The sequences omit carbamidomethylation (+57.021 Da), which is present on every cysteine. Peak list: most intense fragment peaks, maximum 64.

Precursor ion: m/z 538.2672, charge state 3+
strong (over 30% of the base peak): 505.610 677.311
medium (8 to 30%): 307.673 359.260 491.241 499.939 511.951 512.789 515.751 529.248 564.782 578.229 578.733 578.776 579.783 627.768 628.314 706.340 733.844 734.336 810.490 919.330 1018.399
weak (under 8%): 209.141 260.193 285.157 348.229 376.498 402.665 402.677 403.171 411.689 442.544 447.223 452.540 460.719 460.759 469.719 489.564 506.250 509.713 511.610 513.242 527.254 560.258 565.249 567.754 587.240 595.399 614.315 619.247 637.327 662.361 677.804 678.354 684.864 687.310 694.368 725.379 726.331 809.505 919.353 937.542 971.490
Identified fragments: 260.193 = y2; 359.260 = y3; 402.665 = b6++; 460.719 = b8-H3PO4++; 460.759 = y8-NH3++; 491.241 = b4-H3PO4; 505.610 = precursor-H3PO4+++; 509.713 = b8++; 512.789 = y9++; 529.248 = b9-H3PO4++; 578.229 = b9++; 578.776 = b10-H3PO4++; 595.399 = y5; 619.247 = b10-NH3++; 627.768 = b10++; 628.314 = b11-H3PO4++; 677.311 = b11++; 684.864 = b12-H3PO4++; 706.340 = b6-H3PO4; 733.844 = b12++; 919.353 = b7; 937.542 = y8; 1018.399 = b8
Putative IDs:
1. RQHS[Phospho]SQDVHVVLK (0.85)
2. RQHSS[Phospho]QDVHVVLK (0.10)
Mods: phosphorylation on S4; Precursor mass error: -5.3 ppm; Bonds covered: 9 of 12; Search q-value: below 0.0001; From protein: NSFL1 cofactor p47 (NSFL1C, Q9UNZ2); Location: 173-185; Protein's organism: Homo sapiens; Precursor neutral mass: 1611.780 Da; Residues whose order the peaks leave open: R1-S4

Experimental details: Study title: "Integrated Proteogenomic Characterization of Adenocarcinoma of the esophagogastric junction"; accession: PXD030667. The analysed material came from Homo sapiens. Digested with trypsin. Instrument used: autoflex.